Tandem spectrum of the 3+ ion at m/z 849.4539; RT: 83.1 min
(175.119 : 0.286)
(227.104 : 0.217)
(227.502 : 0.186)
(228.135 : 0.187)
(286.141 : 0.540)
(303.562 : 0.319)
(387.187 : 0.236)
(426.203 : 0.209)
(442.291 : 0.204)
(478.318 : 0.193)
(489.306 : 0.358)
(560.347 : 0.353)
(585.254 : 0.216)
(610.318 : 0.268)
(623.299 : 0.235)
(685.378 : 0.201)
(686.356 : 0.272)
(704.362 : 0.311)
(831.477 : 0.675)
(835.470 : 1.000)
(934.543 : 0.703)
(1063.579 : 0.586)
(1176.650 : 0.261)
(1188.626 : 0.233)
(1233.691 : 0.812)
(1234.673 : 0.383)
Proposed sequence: GVEITGFPEAQALGLEVFQAGTALK (highly likely)
Formula: C116H184N28O36
Mass error: -1.2 ppm
Share of listed intensity explained: 60%
Bonds covered: 9 of 24
Species: Bos taurus
Measured neutral mass: 2545.340 Da
Order taken from the database: G1-E3, I4-F7, P8-L13, F18-Q19, G21-K25
Peak labels:
  835.470 y8
  1233.691 y12
  934.543 y9
  1063.579 y10
  286.141 b3
  489.306 y5
  560.347 y6
  704.362 b7
  686.356 b7-H2O
  610.318 internal PEAQAL
  1176.650 y11
  227.104 internal PE

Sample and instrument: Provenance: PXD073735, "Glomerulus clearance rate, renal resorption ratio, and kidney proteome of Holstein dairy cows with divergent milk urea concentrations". The sample under study is from Bos taurus. Experimental condition: strain: German Holstein; material: kidney cortex and medulla; medium: total mixed ration, 15% crude protein. The proteins were cleaved with trypsin. Analysis was carried out on Q Exactive HF.